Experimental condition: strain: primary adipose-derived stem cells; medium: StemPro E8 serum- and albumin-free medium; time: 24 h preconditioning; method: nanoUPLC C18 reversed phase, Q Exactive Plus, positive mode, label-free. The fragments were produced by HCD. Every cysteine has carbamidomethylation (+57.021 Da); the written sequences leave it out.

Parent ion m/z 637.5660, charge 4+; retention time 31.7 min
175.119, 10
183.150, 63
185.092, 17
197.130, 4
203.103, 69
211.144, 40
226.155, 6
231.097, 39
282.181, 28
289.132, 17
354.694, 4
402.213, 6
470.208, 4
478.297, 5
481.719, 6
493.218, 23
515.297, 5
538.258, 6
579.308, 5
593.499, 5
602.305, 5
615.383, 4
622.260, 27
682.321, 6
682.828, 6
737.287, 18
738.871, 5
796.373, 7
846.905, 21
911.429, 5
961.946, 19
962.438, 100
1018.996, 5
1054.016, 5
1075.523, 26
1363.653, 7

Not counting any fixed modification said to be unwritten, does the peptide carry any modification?
No, none.

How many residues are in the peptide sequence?
22 residues in total.

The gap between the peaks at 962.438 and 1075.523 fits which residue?
Measured gap 113.085 versus residue mass 113.084: a match to leucine or isoleucine (L/I).

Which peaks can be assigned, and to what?
175.119: y1 | 493.218: y4 | 622.260: y5 | 737.287: y6 | 289.132: y7+++ | 962.438: y8 | 481.719: y8++ | 1075.523: y9 | 538.258: y9++ | 602.305: y10++ | 1363.653: y11 | 682.321: y11++ | 738.871: y12++ | 796.373: y13++ | 846.905: y14++ | 911.429: y15++ | 961.946: y16++ | 1054.016: y18++ | 231.097: b2 | 1018.996: b18-H2O++ | 203.103: a2 | 183.150: internal PL-CO | 211.144: internal PL | 226.155: internal PK | 282.181: internal PLA | 402.213: internal ICK | 515.297: internal ICKL | 682.828: y11++ M+1

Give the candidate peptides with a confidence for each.
TEPLALTETDICKLPKDEGTCR
ID confidence: 99%

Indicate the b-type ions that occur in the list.
b2.

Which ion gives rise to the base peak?
m/z 962.438 corresponds to y8, i.e. the last 8 residues (PKDEGTCR), charge 1+.

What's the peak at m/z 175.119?
mz=175.119; ion=y1; description=the last residue (R), charge 1+

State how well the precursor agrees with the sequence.
The expected m/z is 637.5662, making the error -0.3 ppm.